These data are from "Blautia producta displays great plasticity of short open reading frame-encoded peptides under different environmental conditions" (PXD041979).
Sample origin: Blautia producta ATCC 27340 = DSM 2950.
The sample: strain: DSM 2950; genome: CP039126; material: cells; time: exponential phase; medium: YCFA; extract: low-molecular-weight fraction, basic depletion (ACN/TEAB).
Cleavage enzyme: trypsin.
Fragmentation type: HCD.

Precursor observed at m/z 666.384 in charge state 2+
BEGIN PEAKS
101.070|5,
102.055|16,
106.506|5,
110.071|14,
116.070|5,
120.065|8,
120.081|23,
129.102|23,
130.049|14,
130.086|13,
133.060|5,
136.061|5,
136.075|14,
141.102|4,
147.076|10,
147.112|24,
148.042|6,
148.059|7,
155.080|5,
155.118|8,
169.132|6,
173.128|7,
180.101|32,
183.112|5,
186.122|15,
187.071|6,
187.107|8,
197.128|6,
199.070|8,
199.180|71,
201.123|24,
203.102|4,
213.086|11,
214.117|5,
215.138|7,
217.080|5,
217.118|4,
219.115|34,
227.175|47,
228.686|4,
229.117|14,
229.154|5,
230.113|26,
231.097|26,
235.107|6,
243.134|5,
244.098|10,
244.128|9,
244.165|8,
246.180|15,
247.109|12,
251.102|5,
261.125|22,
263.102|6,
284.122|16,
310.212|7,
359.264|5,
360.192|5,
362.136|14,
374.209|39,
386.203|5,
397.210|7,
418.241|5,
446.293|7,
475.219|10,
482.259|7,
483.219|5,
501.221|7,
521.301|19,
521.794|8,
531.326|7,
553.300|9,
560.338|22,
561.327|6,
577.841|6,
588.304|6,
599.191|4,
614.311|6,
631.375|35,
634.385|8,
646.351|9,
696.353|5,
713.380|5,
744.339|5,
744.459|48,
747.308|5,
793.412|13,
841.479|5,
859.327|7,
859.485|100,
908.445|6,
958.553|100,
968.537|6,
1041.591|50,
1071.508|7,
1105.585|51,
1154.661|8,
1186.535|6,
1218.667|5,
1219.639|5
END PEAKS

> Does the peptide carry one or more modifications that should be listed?
Yes (oxidation on M3).

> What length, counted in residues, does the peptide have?
It has 12 residues.

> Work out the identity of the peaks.
147.112 [y1], 246.180 [y2], 359.264 [y3], 446.293 [y4], 560.338 [y5], 631.375 [y6], 744.459 [y7], 859.485 [y8], 958.553 [y9], 1105.585 [y10], 553.300 [y10²⁺], 1218.667 [y11], 227.175 [b2], 374.209 [b3], 588.304 [b5], 129.102 [y1-H2O], 130.086 [y1-NH3], 229.154 [y2-NH3], 841.479 [y8-H2O], 1041.591 [y10-CH4SO], 521.301 [y10-CH4SO²⁺], 310.212 [b3-CH4SO], 199.180 [a2], 634.385 [parent-CH4SO²⁺], 173.128 [int(SL-CO)], 183.112 [int(SL-H2O)], 201.123 [int(SL)], 219.115 [int(M(+15.99)V-CO)], 229.117 [int(DL)], 247.109 [int(M(+15.99)V)], 261.125 [int(LM(+15.99))], 360.192 [int(LM(+15.99)V)], 362.136 [int(M(+15.99)VD)], 386.203 [int(LANS)], 475.219 [int(LM(+15.99)VD)]

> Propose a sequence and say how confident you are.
{"ILM(+15.99)VDLANSLVK": "firm, 99%"}
Apparently also in the isolation window: FDYDFDLVSGR (2+, m/z 667.31): 263.102 [b2], 418.241 [y4], 531.326 [y5], 646.351 [y6], 793.412 [y7], 908.445 [y8], 1071.508 [y9], 1186.535 [y10]